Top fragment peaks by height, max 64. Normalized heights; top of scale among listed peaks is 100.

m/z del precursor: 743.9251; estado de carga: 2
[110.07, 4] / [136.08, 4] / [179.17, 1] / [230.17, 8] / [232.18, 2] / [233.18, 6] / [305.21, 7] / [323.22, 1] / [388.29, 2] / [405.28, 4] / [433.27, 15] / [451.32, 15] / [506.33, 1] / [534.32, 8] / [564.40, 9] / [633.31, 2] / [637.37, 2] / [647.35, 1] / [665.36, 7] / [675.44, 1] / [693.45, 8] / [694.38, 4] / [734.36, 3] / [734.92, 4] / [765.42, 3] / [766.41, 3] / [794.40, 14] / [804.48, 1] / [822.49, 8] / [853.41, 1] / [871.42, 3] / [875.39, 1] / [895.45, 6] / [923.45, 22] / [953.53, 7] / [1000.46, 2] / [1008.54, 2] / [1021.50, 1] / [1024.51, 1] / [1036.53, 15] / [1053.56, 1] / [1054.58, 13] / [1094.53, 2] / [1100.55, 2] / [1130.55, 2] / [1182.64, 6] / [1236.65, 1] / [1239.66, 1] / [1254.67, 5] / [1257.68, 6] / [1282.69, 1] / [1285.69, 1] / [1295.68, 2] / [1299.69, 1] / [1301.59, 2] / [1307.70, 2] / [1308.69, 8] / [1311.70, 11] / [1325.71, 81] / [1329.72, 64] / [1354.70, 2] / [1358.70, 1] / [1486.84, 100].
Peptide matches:
1. [TMTpro]-QTMEELK[TMTpro]	99%
Chemical formula: C52[13C]14H113N11[15N]4O20S | Theoretical neutral mass: 1485.8358 Da | Precursor error: -0.1 ppm | Share of listed intensity explained: 52% | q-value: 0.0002 | From protein: Hepatocyte growth factor-regulated tyrosine kinase substrate (Hgs, Q9JJ50) | Species: Rattus norvegicus
Annotation: {"y1": 451.32, "y2": 564.40, "y3": 693.45, "y4": 822.49, "y5": 953.53, "y6": 1054.58, "b1": 433.27, "b2": 534.32, "b3": 665.36, "b4": 794.40, "b5": 923.45, "b6": 1036.53, "y3-H2O": 675.44, "y4-H2O": 804.48, "b3-H2O": 647.35, "a1": 405.28, "a2": 506.33, "a3": 637.37, "a4": 766.41, "a5": 895.45, "a6": 1008.54, "p-H2O++": 734.92, "p": 1486.84, "intact tag": 305.21}

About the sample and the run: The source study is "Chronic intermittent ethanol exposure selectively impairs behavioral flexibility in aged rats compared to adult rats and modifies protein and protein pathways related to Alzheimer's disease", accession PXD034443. Sample origin: Rattus norvegicus. Sample conditions: material: hippocampus; time: aged (70 weeks old at start); tmt mix: ethanol gavage and water gavage rats; fraction: 21. The digesting enzyme was trypsin. The mass spectrometer used for acquisition was Q Exactive HF.